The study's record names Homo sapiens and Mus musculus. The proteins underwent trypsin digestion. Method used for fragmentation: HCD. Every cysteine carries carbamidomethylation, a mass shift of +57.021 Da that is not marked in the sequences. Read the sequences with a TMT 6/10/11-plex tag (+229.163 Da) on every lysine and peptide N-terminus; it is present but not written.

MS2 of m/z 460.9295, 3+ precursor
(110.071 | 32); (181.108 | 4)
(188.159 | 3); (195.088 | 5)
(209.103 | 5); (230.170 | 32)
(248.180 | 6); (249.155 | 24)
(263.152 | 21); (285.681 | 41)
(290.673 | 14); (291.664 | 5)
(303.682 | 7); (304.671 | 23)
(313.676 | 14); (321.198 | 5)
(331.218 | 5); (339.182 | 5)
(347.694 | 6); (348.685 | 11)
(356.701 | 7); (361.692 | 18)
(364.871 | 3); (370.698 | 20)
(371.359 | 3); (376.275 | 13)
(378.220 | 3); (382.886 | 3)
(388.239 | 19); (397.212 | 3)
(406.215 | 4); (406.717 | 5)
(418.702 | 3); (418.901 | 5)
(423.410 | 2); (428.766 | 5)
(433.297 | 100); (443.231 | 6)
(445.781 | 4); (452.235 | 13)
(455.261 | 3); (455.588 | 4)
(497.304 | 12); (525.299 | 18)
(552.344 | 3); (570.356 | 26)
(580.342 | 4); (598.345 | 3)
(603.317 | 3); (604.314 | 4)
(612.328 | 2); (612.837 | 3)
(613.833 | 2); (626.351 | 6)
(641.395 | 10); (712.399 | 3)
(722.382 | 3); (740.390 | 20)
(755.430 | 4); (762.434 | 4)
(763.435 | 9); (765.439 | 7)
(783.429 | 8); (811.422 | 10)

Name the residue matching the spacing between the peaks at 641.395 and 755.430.
The gap comes to 114.035. The residue that fits is asparagine (N), residue mass 114.043.

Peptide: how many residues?
Residue count: 9.

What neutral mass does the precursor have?
1379.767 Da. Working: subtract the proton mass 1.00728 from the m/z, then multiply by 3.

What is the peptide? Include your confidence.
TGHTNAHGK (99%)

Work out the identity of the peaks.
y2 at 433.297; y3(2+) at 285.681; Imm-H at 110.071; intact tag at 230.170; y3 at 570.356; b4-18(2+) at 304.671; b3(2+) at 263.152; b5(2+) at 370.698; b5 at 740.390; b2 at 388.239; b3 at 525.299; b5-18(2+) at 361.692; b4(2+) at 313.676; y1 at 376.275; a3 at 497.304; y4 at 641.395; b6 at 811.422; a6 at 783.429; b4 at 626.351; y4(2+) at 321.198; AH internal at 209.103; b1 at 331.218; GH internal at 195.088; y5 at 755.430; AH-28 internal at 181.108; b6(2+) at 406.215; y5(2+) at 378.220; b6-18(2+) at 397.212; y3-18 at 552.344; b5-18 at 722.382

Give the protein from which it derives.
Carboxypeptidase D (Cpd, O89001, Mus musculus), residues 1050 to 1058.

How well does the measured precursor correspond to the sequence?
Calculated m/z: 460.9298; error: -0.6 ppm.

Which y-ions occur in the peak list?
y1, y2, y3, y4 and y5.